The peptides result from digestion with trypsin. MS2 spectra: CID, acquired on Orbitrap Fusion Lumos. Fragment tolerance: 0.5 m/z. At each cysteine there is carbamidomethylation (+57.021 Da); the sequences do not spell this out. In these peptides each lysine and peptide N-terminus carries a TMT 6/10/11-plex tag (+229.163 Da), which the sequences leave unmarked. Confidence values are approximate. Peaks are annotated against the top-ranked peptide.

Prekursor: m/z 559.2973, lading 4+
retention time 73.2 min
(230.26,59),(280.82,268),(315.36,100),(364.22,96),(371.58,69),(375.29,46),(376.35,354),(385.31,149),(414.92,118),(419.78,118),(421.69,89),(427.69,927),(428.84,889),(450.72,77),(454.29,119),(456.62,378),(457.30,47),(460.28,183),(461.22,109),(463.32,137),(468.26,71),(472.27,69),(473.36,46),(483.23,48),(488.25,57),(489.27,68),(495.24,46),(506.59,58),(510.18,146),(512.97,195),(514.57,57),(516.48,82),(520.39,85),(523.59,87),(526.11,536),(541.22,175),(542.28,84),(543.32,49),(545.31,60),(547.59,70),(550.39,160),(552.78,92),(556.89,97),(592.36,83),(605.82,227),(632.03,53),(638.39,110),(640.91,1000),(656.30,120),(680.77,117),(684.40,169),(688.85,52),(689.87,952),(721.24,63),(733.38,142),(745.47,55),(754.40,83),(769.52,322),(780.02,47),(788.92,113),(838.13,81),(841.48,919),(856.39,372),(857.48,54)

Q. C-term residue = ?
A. Lysine (K)

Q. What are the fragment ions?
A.
- y1, 376.35
- y2, 463.32
- y3++, 280.82
- y4++, 364.22
- y9++, 605.82
- y11++, 689.87
- y12++, 733.38
- b2, 472.27
- b4, 656.30
- b5, 769.52
- b6, 856.39
- b8++, 512.97
- b13++, 754.40
- b14++, 838.13
- y4-H3PO4++, 315.36
- y7-H3PO4++, 450.72
- y10-H3PO4++, 592.36
- y12-H3PO4++, 684.40
- b2-H2O, 454.29
- b4-H2O, 638.39
- b13-H2O++, 745.47
- b14-H3PO4++, 788.92
- y11-H3PO4++ or y10++, 640.91
- b6 M+1, 857.48

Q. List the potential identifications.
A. ELPSLSPAPDTGLS(ph)PSK
Chance of being right: 90%
Alternatives: ELPSLSPAPDT(ph)GLSPSK (5%)
Too few site-determining ions to place the modification firmly.